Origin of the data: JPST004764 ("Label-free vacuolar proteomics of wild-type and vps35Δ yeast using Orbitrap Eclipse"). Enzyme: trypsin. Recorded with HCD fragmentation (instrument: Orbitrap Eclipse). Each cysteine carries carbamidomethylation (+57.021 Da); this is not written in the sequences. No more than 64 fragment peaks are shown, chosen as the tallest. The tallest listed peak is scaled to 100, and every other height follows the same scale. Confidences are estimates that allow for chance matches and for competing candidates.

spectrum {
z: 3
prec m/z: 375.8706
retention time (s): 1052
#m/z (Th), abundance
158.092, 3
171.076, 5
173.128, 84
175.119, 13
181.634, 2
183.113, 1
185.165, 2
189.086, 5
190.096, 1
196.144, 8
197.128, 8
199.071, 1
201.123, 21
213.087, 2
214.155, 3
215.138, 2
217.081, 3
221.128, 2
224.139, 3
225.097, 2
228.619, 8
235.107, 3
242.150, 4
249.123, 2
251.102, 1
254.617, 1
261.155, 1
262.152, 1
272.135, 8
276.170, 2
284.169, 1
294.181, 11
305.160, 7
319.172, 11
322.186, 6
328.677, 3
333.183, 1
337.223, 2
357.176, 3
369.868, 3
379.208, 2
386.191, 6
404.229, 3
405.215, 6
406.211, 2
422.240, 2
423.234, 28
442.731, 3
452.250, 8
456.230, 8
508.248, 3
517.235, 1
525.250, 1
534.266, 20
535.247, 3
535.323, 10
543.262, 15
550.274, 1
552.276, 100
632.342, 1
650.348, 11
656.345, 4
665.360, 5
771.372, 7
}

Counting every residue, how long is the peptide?
Residues: 10.

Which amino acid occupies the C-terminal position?
Arginine, written R.

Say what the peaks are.
m/z 175.119: y1
m/z 262.152: y2
m/z 319.172: y3
m/z 456.230: y4
m/z 228.619: y4++
m/z 543.262: y5
m/z 272.135: y5++
m/z 656.345: y6
m/z 328.677: y6++
m/z 771.372: y7
m/z 386.191: y7++
m/z 442.731: y8++
m/z 333.183: y9+++
m/z 242.150: b2
m/z 158.092: y1-NH3
m/z 525.250: y5-H2O
m/z 224.139: b2-H2O
m/z 337.223: b3-H2O
m/z 452.250: b4-H2O
m/z 214.155: a2
m/z 369.868: prec-H2O+++

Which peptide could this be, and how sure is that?
1) QIIDISHGSR - firm, 99%